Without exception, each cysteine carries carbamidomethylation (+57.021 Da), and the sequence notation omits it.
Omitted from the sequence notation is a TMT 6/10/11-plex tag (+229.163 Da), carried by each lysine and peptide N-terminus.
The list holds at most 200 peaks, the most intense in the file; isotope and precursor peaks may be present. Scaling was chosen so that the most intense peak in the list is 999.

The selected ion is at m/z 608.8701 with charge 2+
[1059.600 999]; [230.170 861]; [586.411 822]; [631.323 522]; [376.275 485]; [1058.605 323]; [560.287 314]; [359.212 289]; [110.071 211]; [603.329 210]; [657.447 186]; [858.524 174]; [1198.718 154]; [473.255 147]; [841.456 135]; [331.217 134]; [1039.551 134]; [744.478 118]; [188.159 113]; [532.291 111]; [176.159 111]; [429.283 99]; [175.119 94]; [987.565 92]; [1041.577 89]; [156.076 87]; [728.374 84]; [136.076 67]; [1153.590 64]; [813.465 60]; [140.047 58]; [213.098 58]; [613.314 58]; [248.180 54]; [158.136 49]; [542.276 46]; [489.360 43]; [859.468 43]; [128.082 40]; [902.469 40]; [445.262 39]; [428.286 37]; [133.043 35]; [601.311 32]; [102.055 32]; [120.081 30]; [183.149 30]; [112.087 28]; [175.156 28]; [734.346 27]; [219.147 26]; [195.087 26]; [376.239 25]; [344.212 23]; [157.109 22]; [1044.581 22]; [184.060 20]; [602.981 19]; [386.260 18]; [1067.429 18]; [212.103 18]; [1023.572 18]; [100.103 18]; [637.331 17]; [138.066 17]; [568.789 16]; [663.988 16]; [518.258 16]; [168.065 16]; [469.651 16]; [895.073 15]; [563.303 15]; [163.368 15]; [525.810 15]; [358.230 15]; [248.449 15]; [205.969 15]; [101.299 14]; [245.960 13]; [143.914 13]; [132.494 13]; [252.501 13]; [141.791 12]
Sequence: ENSAPIK
Posterior probability: 99%
Not ruled out: none found
Mods: only the fixed ones | Formula: C48[13C]8H95N11[15N]2O16 | Calculated mass: 1215.7229 Da | Error: +2.3 ppm | Matched intensity: 56% | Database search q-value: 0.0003 | Observed mass: 1215.726 Da | Order not fixed by the main ion series: none
Interpreted peaks: 102.055 -> imm E; 230.170 -> whole tag; 331.217 -> a1; 359.212 -> b1; 376.275 -> y1; 445.262 -> a2; 473.255 -> b2; 489.360 -> y2; 532.291 -> a3; 542.276 -> b3-H2O; 560.287 -> b3; 586.411 -> y3; 603.329 -> a4; 613.314 -> b4-H2O; 631.323 -> b4; 657.447 -> y4; 728.374 -> b5; 744.478 -> y5; 813.465 -> a6; 841.456 -> b6; 858.524 -> y6

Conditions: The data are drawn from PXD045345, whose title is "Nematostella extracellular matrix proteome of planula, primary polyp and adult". The sample derives from Nematostella vectensis. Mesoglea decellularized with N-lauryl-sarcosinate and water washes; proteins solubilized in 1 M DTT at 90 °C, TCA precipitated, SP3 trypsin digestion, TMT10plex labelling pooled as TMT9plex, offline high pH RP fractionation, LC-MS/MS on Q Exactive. Conditions of this sample: material: decellularized mesoglea (extracellular matrix). For digestion, trypsin was used. Tandem mass spectra were obtained on Q Exactive.